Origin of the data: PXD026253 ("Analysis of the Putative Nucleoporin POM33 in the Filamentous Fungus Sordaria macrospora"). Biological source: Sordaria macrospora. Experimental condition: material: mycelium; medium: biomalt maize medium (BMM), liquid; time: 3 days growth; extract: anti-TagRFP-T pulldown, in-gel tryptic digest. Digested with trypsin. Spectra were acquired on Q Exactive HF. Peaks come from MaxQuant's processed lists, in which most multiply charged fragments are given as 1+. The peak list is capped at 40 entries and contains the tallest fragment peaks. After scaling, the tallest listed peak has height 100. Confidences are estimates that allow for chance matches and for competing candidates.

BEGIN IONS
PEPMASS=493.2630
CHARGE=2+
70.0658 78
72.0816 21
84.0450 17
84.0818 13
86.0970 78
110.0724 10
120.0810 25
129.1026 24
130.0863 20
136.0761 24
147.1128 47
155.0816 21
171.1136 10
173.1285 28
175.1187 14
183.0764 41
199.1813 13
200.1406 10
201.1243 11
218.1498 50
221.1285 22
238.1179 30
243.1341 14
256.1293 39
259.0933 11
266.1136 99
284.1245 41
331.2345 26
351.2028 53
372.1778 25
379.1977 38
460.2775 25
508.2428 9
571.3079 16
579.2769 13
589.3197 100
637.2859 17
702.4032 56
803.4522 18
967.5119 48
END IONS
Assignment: [Formyl]-GPTLEELAK (prob. 0.90)
Elemental formula: C43H72N10O16
Calculated monoisotopic mass: 984.5128 Da
Precursor error: -1.3 ppm
Explained intensity: 75%
Cleavages seen: 7 of 8
Taxon: Sordaria macrospora
Fragment assignments: immonium P = 70.0658 | immonium E-H2O = 84.0450 | immonium K-NH3 = 84.0818 | immonium L/I = 86.0970 | y1-H2O = 129.1026 | y1-NH3 = 130.0863 | y1 = 147.1128 | a2 = 155.0816 | b2 = 183.0764 | y2-H2O = 200.1406 | y2-NH3 = 201.1243 | y2 = 218.1498 | LE internal = 243.1341 | a3 = 256.1293 | EE internal = 259.0933 | b3-H2O = 266.1136 | b3 = 284.1245 | y3 = 331.2345 | LEE internal = 372.1778 | b4-H2O = 379.1977 | y4 = 460.2775 | b5-H2O = 508.2428 | y5-H2O = 571.3079 | y5 = 589.3197 | b6-H2O = 637.2859 | y6 = 702.4032 | y7 = 803.4522